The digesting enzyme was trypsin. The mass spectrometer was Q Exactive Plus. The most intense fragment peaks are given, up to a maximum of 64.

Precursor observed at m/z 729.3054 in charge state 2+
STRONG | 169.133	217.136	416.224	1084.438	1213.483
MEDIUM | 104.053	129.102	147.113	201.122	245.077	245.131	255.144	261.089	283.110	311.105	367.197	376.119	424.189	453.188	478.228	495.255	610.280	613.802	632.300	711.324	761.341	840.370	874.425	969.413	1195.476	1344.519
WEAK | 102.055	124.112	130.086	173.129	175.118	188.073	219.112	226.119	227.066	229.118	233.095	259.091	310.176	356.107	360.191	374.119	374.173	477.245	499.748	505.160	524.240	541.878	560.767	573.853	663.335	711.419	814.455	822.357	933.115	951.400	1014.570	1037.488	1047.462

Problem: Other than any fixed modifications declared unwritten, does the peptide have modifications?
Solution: Modifications to report: none.

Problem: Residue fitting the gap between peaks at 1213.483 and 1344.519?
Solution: It works out to 131.036, which fits methionine (M) (residue mass 131.040).

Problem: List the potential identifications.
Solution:
#1 LMEDEETDQGYK (secure)

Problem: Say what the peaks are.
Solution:
imm(E)	102.06
imm(M)	104.05
y1-H2O	129.10
y1-NH3	130.09
y1	147.11
a2	217.14
internal ED-H2O	227.07
internal ME-CO	233.10
internal ED	245.08
b2	245.13
internal EE	259.09
internal ME	261.09
y2	310.18
internal EDE-H2O	356.11
y3	367.20
internal EDE	374.12
b3	374.17
internal MED	376.12
y4-H2O	477.25
y4-NH3	478.23
y4	495.26
internal MEDE	505.16
y5	610.28
y6	711.32
y7-H2O	822.36
y7	840.37
y8-H2O	951.40
y8	969.41
y9	1084.44
y10-H2O	1195.48
y10	1213.48
y11	1344.52

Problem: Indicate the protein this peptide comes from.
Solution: Coilin (Coil, Q5SU73), residues 116 to 127.

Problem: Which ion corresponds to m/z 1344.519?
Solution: Assignment for m/z 1344.519: y11, i.e. the last 11 residues (MEDEETDQGYK), charge 1+.